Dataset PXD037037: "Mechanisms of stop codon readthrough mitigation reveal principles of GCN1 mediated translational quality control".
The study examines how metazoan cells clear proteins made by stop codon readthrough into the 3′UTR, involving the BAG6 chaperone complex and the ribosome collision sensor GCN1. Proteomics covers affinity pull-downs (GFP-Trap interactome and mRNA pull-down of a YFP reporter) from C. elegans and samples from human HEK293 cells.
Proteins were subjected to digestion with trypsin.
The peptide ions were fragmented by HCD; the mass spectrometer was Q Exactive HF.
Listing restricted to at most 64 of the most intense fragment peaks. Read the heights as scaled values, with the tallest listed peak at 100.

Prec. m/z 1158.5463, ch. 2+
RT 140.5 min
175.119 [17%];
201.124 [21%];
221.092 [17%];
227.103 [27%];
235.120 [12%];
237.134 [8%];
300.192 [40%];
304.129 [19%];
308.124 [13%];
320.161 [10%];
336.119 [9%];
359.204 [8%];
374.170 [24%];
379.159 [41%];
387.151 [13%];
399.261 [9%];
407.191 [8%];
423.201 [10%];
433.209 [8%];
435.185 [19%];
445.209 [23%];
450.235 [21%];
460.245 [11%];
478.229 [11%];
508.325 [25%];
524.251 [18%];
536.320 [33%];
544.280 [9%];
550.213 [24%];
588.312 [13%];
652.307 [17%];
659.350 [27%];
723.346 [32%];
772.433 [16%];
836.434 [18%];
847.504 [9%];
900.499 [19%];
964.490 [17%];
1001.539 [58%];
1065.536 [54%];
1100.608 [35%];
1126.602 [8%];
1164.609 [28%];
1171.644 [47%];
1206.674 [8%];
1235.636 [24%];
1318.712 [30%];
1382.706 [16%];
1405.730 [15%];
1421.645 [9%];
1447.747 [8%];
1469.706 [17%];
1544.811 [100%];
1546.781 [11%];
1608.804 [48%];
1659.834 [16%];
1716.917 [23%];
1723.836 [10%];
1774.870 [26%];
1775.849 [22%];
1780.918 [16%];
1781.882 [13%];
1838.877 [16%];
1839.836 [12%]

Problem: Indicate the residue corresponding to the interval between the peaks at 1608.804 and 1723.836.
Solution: Delta = 115.032; match: aspartate (D) (residue mass 115.027).

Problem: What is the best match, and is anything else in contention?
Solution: ASYGVDDPEFAVTQLAQTTM(+15.99)R, 0.99

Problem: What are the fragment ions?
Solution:
| m/z | ion |
|---|---|
| 175.119 | y1 |
| 423.201 | y3 |
| 524.251 | y4 |
| 652.307 | y5 |
| 723.346 | y6 |
| 836.434 | y7 |
| 964.490 | y8 |
| 1065.536 | y9 |
| 1164.609 | y10 |
| 1235.636 | y11 |
| 1382.706 | y12 |
| 1608.804 | y14 |
| 1723.836 | y15 |
| 1838.877 | y16 |
| 379.159 | b4 |
| 478.229 | b5 |
| 359.204 | y3-CH4SO |
| 588.312 | y5-CH4SO |
| 659.350 | y6-CH4SO |
| 772.433 | y7-CH4SO |
| 1001.539 | y9-CH4SO |
| 1100.608 | y10-CH4SO |
| 1171.644 | y11-CH4SO |
| 1318.712 | y12-CH4SO |
| 1447.747 | y13-CH4SO |
| 1544.811 | y14-CH4SO |
| 1659.834 | y15-CH4SO |
| 1774.870 | y16-CH4SO |
| 304.129 | b3-H2O |
| 450.235 | a5 |
| 308.124 | internal SYG |
| 320.161 | internal YGV |
| 374.170 | internal PEF |
| 387.151 | internal GVDD |
| 407.191 | internal SYGV |
| 435.185 | internal YGVD |
| 445.209 | internal PEFA |
| 544.280 | internal PEFAV |

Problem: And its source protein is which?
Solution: Stomatin-like protein stl-1 (stl-1, H2FLJ1, Caenorhabditis elegans), residues 115 to 135.